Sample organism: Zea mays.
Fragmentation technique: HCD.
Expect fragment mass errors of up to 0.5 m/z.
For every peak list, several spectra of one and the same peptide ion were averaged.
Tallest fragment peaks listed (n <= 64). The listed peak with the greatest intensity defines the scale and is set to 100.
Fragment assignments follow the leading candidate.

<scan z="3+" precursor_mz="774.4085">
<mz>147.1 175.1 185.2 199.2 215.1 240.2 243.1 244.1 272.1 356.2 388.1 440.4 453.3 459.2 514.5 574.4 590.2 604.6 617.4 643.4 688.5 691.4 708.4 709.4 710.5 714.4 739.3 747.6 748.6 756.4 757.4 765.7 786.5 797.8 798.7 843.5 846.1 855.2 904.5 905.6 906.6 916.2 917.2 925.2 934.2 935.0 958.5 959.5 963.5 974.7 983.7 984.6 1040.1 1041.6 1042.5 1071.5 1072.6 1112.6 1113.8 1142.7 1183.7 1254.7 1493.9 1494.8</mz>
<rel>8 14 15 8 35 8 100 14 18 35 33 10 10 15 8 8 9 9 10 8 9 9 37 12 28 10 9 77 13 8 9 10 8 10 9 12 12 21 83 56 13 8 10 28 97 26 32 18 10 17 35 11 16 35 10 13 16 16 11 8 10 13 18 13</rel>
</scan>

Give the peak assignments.
175.1 y(1)+
440.4 y(4)+
708.4 y(7)+
904.5 y(9)+
1041.6 y(10)+
1112.6 y(11)+
1183.7 y(12)+
1254.7 y(13)+
1493.9 y(16)+
747.6 y(16)++
855.2 y(18)++
934.2 y(20)++
983.7 y(21)++
1040.1 y(22)++
243.1 b(2)+
356.2 b(3)+
240.2 y(5)-H2O++
691.4 y(7)-NH3+
846.1 y(18)-H2O++
974.7 y(21)-H2O++
215.1 a(2)+
1042.5 y(10)+ isotope
1113.8 y(11)+ isotope
1494.8 y(16)+ isotope

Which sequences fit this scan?
  IEIVGTNTPAAAAAHPVPNGGHAR 0.99

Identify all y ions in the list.
y1, y4, y7, y9, y10, y11, y12, y13, y16, y18, y20, y21 and y22.

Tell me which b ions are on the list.
b2 and b3.

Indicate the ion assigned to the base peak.
Peak at m/z 243.1, assigned b(2)+: the first 2 residues (IE), charge 1+.

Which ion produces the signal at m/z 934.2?
At m/z 934.2: y(20)++, corresponding to the last 20 residues (GTNTPAAAAAHPVPNGGHAR), charge 2+.